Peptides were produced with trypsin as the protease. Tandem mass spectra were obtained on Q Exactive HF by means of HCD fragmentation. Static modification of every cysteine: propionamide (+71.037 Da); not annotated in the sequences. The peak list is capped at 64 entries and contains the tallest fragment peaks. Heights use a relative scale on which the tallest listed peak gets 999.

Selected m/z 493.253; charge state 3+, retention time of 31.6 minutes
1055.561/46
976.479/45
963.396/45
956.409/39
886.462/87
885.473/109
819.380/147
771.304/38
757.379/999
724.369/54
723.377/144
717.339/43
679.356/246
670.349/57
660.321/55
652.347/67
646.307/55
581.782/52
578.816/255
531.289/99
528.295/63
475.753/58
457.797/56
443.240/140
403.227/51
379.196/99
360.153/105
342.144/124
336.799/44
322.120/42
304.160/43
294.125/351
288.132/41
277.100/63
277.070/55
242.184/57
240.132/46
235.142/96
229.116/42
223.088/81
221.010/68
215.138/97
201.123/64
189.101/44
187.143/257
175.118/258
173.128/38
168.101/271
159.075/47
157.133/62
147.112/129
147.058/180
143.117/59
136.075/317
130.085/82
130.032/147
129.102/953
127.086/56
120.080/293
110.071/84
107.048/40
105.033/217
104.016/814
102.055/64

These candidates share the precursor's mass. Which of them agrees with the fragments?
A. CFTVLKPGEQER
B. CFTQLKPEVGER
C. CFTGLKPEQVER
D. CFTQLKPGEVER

Best fit: C

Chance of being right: 0.99
Fragment assignments: 757.379 (y_6), 294.125 (a_2), 120.080 (immonium F), 175.118 (y_1), 578.816 (y_10++), 147.058 (a_1), 443.240 (y_7++), 885.473 (y_7), 379.196 (y_6++), 531.289 (y_4), 652.347 (y_11++), 102.055 (immonium E), 528.295 (y_9++), 660.321 (y_5), 403.227 (y_3), 304.160 (y_2), 322.120 (b_2)